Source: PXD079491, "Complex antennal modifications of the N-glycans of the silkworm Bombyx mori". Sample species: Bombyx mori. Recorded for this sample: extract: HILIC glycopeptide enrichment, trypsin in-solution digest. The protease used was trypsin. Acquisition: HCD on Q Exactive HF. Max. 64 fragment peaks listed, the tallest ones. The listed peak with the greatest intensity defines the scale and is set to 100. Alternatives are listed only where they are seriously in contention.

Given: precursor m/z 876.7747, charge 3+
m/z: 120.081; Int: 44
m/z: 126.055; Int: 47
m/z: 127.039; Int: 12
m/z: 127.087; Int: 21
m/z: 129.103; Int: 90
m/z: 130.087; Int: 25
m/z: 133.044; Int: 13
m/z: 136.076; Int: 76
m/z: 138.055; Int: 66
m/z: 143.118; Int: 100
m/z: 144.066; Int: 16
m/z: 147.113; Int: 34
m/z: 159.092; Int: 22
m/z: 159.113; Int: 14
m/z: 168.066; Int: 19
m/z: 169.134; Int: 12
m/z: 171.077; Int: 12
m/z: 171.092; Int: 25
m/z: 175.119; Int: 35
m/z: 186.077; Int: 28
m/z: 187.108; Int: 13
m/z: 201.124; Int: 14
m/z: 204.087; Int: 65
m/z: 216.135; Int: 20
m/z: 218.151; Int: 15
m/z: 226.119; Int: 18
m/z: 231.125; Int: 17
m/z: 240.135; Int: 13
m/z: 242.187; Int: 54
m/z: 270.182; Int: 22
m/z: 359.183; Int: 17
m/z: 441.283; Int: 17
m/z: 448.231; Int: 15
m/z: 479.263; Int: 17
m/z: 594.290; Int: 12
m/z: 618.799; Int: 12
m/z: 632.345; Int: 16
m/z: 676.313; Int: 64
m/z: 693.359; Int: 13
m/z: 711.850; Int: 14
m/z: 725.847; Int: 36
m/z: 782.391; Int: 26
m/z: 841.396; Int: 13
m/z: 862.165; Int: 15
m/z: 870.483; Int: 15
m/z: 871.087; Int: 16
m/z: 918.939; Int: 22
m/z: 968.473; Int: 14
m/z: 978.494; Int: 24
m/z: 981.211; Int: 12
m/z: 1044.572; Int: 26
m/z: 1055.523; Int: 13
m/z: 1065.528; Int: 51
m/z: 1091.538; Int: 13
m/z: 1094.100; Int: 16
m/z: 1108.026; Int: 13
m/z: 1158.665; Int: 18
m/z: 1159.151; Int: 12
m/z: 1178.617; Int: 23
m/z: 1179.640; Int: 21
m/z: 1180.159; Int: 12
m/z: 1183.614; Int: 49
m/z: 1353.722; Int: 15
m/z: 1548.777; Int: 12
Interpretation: [Gln->pyro-Glu]-QKHAAGEHTHGVDVISGEVVDNFAK
Reliability: 99%
Alternatives: n/a
Modified residues: cyclisation to pyroglutamate on the N-terminus | Precursor error: +11.2 ppm | Intensity explained: 37% | Backbone bonds with an ion: 14 of 24 | Taxon: Bombyx mori | Observed mass: 2627.302 Da | Stretches of unproven order: Q1-K2, H3-A4, G6-V12, G17-E18, N22-F23
Fragment ions:
y1-H2O 129.103
b13^2 676.313
y10 1065.528
imm F 120.081
b14^2 725.847
y1 147.113
b15^2 782.391
y1-NH3 130.087
y9 978.494
y11 1178.617
b18^2 918.939
y4 479.263
b3-H2O 359.183
precursor-NH3^3 871.087
b4 448.231
y2 218.151
b19^2 968.473
y2-NH3 201.124
b2 240.135
y20^2 1055.523
y6 693.359
y5 594.290
b12^2 618.799